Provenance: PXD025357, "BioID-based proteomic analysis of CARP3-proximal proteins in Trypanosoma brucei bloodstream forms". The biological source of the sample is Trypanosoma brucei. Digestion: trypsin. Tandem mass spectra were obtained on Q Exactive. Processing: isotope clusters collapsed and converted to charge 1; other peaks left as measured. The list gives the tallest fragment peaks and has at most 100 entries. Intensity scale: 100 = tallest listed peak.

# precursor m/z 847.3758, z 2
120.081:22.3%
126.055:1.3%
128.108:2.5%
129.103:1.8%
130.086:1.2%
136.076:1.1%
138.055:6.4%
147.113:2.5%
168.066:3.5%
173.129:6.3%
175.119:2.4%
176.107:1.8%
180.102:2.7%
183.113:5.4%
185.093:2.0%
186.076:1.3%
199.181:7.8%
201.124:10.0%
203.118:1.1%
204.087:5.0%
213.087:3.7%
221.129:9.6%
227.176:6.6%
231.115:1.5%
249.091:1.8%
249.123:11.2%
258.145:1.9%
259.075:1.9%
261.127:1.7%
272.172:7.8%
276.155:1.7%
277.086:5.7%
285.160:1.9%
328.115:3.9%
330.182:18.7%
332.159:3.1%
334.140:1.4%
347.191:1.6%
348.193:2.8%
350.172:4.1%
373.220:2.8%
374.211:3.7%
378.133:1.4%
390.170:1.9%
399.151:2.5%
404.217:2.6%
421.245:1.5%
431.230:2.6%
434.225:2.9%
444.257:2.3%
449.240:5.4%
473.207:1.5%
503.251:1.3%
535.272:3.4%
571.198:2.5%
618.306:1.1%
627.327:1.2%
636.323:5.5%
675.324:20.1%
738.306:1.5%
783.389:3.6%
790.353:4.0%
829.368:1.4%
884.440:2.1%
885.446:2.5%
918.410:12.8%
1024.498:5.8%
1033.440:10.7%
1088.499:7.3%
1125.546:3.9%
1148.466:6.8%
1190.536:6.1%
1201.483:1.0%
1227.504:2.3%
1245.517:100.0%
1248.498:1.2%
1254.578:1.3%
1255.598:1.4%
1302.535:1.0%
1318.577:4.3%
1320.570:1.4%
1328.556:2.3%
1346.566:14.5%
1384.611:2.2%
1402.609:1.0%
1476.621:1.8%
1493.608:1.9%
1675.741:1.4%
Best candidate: VTFTPDDAGDGC[+71.0371]ATPR (very likely)
Modifications: propionamide on C12 | Chemical formula: C70H108N20O27S | Explained intensity: 69% | Backbone bonds with an ion: 13 of 15 | Species: Trypanosoma brucei | Order taken from the database: V1-T2, A8-G9
Fragment ions:
1245.517: y12
120.081: imm. F
675.324: y6
330.182: b3-H2O
1346.566: y13
918.410: y9
249.123: int. TF
1033.440: y10
201.124: b2
221.129: int. TF-CO
272.172: y2
1148.466: y11
173.129: a2
183.113: b2-H2O
449.240: b4
350.172: int. TFT
790.353: y7
328.115: int. PDD
213.087: int. PD
332.159: int. TFT-H2O
348.193: b3
373.220: y3
431.230: b4-H2O
571.198: int. PDDAGD
399.151: int. PDDA
175.119: y1
1227.504: y12-H2O
1328.556: y13-H2O
444.257: y4
185.093: int. PD-CO
1476.621: y14-NH3
231.115: int. TF-H2O
421.245: a4
829.368: b8-H2O
618.306: y5